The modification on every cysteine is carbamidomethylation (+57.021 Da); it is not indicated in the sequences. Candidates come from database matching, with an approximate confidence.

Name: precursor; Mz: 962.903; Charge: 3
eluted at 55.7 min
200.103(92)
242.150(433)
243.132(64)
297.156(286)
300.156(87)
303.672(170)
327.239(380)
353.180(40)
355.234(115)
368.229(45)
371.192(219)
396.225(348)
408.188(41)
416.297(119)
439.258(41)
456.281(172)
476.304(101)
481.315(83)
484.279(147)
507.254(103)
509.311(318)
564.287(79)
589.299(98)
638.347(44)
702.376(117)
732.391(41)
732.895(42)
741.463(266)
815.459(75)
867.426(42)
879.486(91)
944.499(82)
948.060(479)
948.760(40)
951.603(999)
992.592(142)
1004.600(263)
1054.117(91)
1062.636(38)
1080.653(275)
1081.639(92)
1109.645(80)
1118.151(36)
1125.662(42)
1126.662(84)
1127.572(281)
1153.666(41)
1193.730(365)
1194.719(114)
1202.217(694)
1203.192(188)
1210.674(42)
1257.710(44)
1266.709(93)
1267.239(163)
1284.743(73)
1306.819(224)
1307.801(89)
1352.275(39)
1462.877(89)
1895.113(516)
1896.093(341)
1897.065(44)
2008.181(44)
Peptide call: LAGIEPAQVLPFSTGVILEPLPIDRLK (0.99)
PTMs: none
Molecular formula: C135H224N32O37
Monoisotopic mass: 2885.6630 Da
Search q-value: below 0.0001
Measured neutral mass: 2885.687 Da
Assigned peaks:
y8	951.603
y22²⁺	1202.217
y17	1895.113
y17²⁺	948.060
b3	242.150
a4	327.239
y10	1193.730
internal-PAQV	396.225
internal-PAQVL	509.311
internal-PAQ	297.156
y9	1080.653
y6	741.463
y18²⁺	1004.600
y11	1306.819
internal-AGIE	371.192
a5	456.281
b5	484.279
b10	992.592
y3	416.297
b4	355.234
y8²⁺	476.304
internal-PFSTGV	589.299
y23²⁺	1266.709
internal-AQ	200.103
y19²⁺	1054.117
b9	879.486
y13	1462.877
internal-GIE	300.156
y20-NH3²⁺	1109.645
internal-IE	243.132
y18	2008.181
y23-H2O²⁺	1257.710
internal-LPID	439.258
y21²⁺	1153.666
y9-H2O	1062.636
y20²⁺	1118.151

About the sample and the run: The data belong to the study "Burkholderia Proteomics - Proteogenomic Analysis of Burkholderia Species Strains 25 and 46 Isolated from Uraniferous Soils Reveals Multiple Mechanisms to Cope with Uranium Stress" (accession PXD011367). The sample under study is from Burkholderia sp. H5.7(2011). Conditions of this sample: strain: SRS-46; genome: SAMN08567954; material: cells; treatment: untreated (no uranium); dose: 0 µM uranium; time: 1 day; medium: 4 M medium with 0.04% yeast extract. Protease: trypsin. Mass spectrometer used: Q Exactive.